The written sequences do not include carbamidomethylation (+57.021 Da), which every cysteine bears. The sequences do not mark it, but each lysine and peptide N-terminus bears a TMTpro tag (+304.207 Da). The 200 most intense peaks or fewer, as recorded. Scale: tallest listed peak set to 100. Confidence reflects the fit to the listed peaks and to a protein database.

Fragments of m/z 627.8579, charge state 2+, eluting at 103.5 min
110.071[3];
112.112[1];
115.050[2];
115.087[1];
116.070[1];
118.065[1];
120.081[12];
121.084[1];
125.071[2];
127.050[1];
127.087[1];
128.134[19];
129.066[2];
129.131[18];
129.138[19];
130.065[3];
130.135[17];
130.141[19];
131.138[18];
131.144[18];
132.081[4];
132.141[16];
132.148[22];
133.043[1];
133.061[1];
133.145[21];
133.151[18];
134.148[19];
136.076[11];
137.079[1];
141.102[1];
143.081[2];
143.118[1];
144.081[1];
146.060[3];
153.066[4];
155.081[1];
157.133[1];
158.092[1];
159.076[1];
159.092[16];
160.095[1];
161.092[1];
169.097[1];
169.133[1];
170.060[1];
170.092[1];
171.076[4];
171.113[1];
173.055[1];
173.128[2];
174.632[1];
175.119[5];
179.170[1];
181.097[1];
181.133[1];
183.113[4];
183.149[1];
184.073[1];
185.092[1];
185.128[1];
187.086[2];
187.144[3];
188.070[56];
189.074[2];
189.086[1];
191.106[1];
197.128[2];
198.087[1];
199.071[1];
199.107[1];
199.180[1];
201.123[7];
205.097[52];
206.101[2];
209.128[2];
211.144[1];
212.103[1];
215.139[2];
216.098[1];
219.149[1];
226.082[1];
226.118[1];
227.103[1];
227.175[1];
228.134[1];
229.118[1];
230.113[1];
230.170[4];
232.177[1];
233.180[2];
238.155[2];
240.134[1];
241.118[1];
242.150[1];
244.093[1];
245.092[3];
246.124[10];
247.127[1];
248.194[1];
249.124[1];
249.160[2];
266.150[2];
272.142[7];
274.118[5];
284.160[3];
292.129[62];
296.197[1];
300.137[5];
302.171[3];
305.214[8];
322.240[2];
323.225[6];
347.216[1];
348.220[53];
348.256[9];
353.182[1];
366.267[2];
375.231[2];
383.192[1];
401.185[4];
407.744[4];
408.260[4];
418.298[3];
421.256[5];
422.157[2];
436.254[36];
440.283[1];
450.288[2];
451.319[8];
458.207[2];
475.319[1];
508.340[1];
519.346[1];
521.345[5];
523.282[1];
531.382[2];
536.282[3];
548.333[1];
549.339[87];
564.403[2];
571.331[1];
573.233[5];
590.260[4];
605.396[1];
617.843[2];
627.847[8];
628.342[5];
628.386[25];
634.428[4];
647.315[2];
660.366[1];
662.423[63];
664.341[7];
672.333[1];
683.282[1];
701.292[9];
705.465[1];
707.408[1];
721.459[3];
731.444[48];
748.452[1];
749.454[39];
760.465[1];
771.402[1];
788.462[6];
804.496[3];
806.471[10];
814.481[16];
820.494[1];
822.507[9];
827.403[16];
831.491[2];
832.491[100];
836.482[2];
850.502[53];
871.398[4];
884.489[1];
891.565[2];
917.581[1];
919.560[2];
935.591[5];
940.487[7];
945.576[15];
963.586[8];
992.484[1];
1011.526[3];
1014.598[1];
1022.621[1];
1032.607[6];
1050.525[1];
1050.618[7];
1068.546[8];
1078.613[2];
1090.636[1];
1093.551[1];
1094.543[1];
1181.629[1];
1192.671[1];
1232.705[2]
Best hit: MILSTISW
Assignment confidence: 0.99
Competing matches: nothing close
Mods: only the fixed ones
Molecular formula: C52[13C]7H96N10[15N]2O15S
Precursor mass error: -0.2 ppm
Matched intensity: 65%
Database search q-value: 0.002
Species: Rattus norvegicus
Specificity: one end was not made by the enzyme
Order not shown by the fragments: none
What each peak is: 205.097 is y1; 292.129 is y2; 436.254 is b1; 549.339 is b2; 662.423 is b3; 749.454 is b4; 850.502 is b5; 963.586 is b6; 1050.618 is b7; 187.086 is y1-H2O; 274.118 is y2-H2O; 731.444 is b4-H2O; 832.491 is b5-H2O; 945.576 is b6-H2O; 1032.607 is b7-H2O; 408.260 is a1; 521.345 is a2; 634.428 is a3; 721.459 is a4; 822.507 is a5; 935.591 is a6; 1022.621 is a7; 161.092 is ST-CO internal; 171.076 is ST-H2O internal; 173.128 is LS-CO internal; 183.113 is LS-H2O internal; 187.144 is TI-CO internal; 189.086 is ST internal; 197.128 is TI-H2O internal; 199.180 is IL-CO internal; 201.123 is LS internal; 215.139 is TI internal; 227.175 is IL internal; 284.160 is LST-H2O internal; 302.171 is LST internal; 159.092 is immonium W; 305.214 is intact tag; 128.134 is reporter ion; 129.131 is reporter ion; 129.138 is reporter ion; 130.135 is reporter ion; 130.141 is reporter ion; 131.138 is reporter ion; 131.144 is reporter ion; 132.141 is reporter ion; 132.148 is reporter ion; 133.145 is reporter ion; 133.151 is reporter ion; 134.148 is reporter ion; 160.095 is immonium W iso1; 206.101 is y1 iso1

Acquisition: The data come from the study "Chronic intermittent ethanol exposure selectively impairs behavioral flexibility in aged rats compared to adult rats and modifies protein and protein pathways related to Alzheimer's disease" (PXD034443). Derived from Rattus norvegicus. The sample: material: hippocampus; time: aged (70 weeks old at start); tmt mix: ethanol gavage and water gavage rats; fraction: 21. The digesting enzyme was trypsin. Data acquired on Q Exactive HF.